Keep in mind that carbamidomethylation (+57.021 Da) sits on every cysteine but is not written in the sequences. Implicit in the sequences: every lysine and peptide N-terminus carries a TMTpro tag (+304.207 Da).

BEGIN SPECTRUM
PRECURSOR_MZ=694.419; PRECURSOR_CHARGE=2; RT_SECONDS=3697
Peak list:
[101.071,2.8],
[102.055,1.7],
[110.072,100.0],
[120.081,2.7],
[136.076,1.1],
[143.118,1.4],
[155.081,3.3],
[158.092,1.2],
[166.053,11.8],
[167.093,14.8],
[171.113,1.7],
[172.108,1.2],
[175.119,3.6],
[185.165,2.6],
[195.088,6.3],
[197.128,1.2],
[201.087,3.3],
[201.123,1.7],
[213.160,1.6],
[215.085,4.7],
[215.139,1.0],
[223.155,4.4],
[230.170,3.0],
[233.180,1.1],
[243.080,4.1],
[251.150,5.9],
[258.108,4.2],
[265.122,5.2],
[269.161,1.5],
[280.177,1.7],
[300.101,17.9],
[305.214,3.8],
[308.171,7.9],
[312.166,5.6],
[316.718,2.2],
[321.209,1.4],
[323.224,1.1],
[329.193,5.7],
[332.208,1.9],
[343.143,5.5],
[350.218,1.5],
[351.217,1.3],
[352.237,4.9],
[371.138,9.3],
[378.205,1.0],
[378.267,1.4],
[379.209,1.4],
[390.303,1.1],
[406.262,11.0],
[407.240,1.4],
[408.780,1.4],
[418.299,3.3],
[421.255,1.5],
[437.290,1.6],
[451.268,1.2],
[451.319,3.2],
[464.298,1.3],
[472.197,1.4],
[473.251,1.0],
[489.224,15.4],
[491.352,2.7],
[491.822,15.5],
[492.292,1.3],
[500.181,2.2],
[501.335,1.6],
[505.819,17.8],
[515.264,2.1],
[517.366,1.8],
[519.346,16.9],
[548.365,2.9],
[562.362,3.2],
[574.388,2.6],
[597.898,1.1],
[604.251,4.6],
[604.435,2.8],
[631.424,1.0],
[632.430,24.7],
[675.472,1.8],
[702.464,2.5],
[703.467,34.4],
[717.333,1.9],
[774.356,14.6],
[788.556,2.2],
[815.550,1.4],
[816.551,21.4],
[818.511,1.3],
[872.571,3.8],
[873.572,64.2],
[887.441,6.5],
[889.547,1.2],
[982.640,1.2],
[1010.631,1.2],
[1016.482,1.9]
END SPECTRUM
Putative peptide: TIIALGHLVM(+15.99) - high
Elemental formula: C57[13C]7H111N13[15N]2O16S
Share of listed intensity explained: 66%
Bond coverage: 9 of 9
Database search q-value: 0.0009
Source protein: Cullin-associated NEDD8-dissociated protein 1 (CAND1, Q86VP6)
Protein's organism: Homo sapiens
Observed mass: 1386.823 Da
Cleavage: one end was not made by the enzyme
Explained peaks: 102.055: y1-CH4SO; 110.072: Imm-H; 143.118: int(LG-CO); 166.053: y1; 167.093: int(GH-CO); 171.113: int(LG); 185.165: int(LV-CO); 195.088: int(GH); 201.123: y2-CH4SO; 213.160: int(LV); 223.155: int(HL-CO); 251.150: int(HL); 265.122: y2; 305.214: tag ion; 308.171: int(LGH); 350.218: int(HLV); 378.205: y3; 378.267: a1; 379.209: int(ALGH); 406.262: b1; 407.240: int(GHLV); 421.255: int(LGHL); 451.268: y4-CH4SO; 491.352: a2; 501.335: b2-H2O; 505.819: b7^2; 515.264: y4; 519.346: b2; 562.362: b8^2; 604.435: a3; 632.430: b3; 675.472: a4; 703.467: b4; 788.556: a5; 816.551: b5; 873.572: b6; 982.640: a7; 1010.631: b7

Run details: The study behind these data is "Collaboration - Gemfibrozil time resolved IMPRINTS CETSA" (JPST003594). Organism: Homo sapiens. Recorded for this sample: strain: PC3; fraction: 18. Proteolytic enzyme: trypsin. Note that the data were acquired on Q Exactive with HCD fragmentation.